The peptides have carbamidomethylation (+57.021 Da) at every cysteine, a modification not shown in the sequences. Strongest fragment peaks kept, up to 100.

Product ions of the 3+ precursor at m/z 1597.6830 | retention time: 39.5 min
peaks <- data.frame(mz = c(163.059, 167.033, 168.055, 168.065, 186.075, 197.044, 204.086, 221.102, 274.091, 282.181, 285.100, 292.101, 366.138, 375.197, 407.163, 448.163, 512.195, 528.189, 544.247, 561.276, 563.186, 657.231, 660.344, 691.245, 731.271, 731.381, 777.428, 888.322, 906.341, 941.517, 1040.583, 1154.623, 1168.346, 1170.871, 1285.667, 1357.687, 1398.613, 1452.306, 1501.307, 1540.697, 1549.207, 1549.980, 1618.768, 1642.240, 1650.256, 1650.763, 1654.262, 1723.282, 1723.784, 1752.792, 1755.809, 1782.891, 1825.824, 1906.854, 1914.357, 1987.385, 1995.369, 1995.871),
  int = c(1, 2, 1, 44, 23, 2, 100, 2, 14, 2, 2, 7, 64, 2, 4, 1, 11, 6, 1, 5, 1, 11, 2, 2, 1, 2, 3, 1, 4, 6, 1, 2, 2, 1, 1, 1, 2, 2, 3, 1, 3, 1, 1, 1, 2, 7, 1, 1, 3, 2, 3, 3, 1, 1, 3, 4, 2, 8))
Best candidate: M(+15.99)HYDQSQPPYYN(+1694.60)VTAMNVPIAVWNGGK [90%]
PTMs: oxidation on M1 and an N-glycan of composition HexNAc3Hex4Fuc1NeuAc1 on N12 | Chemical formula: C204H308N40O88S2 | Calculated mass: 4790.0297 Da | Matched intensity: 84% | Bond coverage: 13 of 26 | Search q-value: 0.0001 | Neutral mass: 4790.027 Da | Stretches of unproven order: M1-H2, S6-Q7, P8-A15, P19-I20, N24-K27
What each peak is:
ion	m/z
oxonium HexNAc-2H2O	168.065
oxonium HexNAc-H2O	186.075
oxonium HexNAc	204.086
b2-CH4SO	221.102
oxonium NeuAc-H2O	274.091
int PIA	282.181
b2	285.100
oxonium NeuAc	292.101
oxonium HexHexNAc	366.138
y4	375.197
b3	448.163
oxonium HexHexNAcFuc	512.195
oxonium Hex2HexNAc	528.189
y5-NH3	544.247
y5	561.276
b4	563.186
oxonium HexHexNAcNeuAc	657.231
y6	660.344
b5	691.245
y7	731.381
b7-H2O	888.322
b7	906.341
y9	941.517
y10	1040.583
y11	1154.623
y12	1285.667
Y1++	1650.256
Y1++ 13C	1650.763
Y1+Fuc++	1723.282
Y1+Fuc++ 13C	1723.784

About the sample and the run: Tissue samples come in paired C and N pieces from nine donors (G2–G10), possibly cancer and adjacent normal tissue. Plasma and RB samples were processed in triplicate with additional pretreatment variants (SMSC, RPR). Protease for the digest: trypsin. Fragmented using HCD.